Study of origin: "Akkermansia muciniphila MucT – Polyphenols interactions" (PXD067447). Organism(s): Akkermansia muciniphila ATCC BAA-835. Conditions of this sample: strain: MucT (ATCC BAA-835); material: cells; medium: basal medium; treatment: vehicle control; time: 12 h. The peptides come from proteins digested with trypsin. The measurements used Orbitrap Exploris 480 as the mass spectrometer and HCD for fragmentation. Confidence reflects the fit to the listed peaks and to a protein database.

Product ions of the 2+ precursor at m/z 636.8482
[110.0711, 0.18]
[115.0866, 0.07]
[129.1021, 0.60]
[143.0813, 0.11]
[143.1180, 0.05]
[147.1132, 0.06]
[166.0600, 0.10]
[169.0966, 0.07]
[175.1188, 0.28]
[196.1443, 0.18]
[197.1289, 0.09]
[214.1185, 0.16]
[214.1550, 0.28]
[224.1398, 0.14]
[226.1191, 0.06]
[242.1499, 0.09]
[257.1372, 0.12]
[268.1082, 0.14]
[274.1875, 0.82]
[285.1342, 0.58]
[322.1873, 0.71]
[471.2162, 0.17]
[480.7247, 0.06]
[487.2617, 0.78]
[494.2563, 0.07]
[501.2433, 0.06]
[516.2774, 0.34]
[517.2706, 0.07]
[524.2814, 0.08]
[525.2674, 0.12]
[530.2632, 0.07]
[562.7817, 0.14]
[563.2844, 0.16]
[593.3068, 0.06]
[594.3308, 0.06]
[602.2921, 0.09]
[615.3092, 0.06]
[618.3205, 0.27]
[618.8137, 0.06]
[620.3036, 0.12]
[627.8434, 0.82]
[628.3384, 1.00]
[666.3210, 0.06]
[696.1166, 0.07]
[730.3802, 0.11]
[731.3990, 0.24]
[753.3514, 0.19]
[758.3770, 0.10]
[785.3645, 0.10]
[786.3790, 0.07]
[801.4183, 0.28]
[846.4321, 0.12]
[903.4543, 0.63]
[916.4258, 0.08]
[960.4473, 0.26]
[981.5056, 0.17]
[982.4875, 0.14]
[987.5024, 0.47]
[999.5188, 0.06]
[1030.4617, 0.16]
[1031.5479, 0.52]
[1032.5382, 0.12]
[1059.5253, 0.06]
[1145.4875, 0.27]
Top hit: QIKGDITAGDVR
Posterior probability: 0.99
Next best: n/a
PTMs: none; Molecular formula: C53H93N17O19; Monoisotopic mass: 1271.6834 Da; Bond coverage: 8 of 11; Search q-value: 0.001; Organism: Akkermansia muciniphila; Order taken from the database: Q1-I2, A8-D10
Marked peaks: y1 (175.1188) | a2 (214.1550) | b2-18 (224.1398) | b2 (242.1499) | y2 (274.1875) | y10^2 (516.2774) | y5 (517.2706) | b5-18 (524.2814) | b5-17 (525.2674) | y6 (618.3205) | prec-18^2 (627.8434) | prec-17^2 (628.3384) | y7 (731.3990) | y8 (846.4321) | y9 (903.4543) | b10-18 (981.5056) | b10-17 (982.4875) | b10 (999.5188) | y10 (1031.5479)